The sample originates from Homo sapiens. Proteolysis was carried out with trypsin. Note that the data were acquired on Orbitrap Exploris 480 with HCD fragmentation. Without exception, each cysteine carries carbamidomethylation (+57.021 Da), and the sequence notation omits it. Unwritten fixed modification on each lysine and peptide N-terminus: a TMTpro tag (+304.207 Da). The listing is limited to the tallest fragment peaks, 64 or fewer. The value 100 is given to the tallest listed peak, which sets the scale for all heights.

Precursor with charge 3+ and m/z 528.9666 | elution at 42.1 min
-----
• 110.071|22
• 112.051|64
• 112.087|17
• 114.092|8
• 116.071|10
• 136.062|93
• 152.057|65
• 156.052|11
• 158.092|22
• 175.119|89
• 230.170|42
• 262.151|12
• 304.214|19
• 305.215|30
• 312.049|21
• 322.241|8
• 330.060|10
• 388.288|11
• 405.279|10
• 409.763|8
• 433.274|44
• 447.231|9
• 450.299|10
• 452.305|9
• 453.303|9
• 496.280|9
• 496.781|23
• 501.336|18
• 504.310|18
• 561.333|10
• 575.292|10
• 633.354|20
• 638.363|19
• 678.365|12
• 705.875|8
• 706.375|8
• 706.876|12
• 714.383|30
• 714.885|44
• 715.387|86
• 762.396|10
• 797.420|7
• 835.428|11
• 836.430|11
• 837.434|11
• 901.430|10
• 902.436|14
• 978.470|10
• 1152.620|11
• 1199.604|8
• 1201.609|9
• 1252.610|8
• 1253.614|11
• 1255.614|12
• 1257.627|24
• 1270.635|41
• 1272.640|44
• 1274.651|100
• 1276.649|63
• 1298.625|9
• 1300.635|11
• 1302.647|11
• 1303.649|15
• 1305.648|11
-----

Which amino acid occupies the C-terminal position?
Arginine, R.

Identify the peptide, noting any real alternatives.
QAEESEKR (prob. 99%)

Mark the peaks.
m/z 112.087: imm(R-NH3)
m/z 158.092: y1-NH3
m/z 175.119: y1
m/z 304.214: y2^2
m/z 305.215: whole tag
m/z 405.279: a1
m/z 433.274: b1
m/z 504.310: b2
m/z 633.354: b3
m/z 762.396: b4
m/z 978.470: b6
m/z 1152.620: y7

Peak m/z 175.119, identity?
m/z: 175.119 | Ion: y1 | Description: the last residue (R), charge 1+

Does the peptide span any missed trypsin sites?
1 skipped, after K7.